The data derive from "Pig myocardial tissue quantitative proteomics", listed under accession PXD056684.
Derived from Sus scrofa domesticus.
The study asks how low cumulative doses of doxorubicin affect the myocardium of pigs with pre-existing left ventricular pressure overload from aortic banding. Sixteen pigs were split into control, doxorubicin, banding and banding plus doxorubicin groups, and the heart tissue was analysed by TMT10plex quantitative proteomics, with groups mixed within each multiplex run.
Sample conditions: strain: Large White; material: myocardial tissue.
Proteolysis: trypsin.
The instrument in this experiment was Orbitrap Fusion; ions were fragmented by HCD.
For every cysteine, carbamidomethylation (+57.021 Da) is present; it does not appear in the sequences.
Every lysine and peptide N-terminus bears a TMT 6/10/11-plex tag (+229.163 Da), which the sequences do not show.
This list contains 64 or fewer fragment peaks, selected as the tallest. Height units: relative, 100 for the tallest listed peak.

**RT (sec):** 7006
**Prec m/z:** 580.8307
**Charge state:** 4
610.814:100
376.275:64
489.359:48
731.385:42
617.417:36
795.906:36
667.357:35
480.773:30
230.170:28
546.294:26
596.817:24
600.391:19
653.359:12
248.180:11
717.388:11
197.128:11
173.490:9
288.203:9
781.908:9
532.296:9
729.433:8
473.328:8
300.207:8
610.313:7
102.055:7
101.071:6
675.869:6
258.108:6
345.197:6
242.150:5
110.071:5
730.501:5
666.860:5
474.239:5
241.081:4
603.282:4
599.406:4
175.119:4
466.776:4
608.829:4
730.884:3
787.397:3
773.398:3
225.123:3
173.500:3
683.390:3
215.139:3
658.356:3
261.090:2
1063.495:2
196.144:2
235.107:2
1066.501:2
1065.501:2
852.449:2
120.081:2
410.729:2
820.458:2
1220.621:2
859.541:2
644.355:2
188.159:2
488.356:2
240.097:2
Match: DEEKMELQEIQLK, 50%; or DEEKMEIQEIQLK, 50%
These differ only by I and L, which have the same mass.
Measured neutral mass: 2319.294 Da
Fragment annotation under the best match:
* 101.071 = Imm-Q
* 102.055 = Imm-E
* 230.170 = whole tag
* 240.097 = internal QE-H2O
* 242.150 = internal LQ
* 258.108 = internal QE
* 261.090 = internal ME
* 345.197 = b1
* 376.275 = y1
* 474.239 = b2
* 480.773 = b4 2+
* 489.359 = y2
* 546.294 = b5 2+
* 599.406 = y3-H2O
* 600.391 = y3-NH3
* 603.282 = b3
* 610.814 = b6 2+
* 617.417 = y3
* 658.356 = b7-H2O 2+
* 667.357 = b7 2+
* 730.501 = y4
* 731.385 = b8 2+
* 787.397 = b9-NH3 2+
* 795.906 = b9 2+
* 852.449 = b10 2+
* 859.541 = y5
* 1220.621 = b6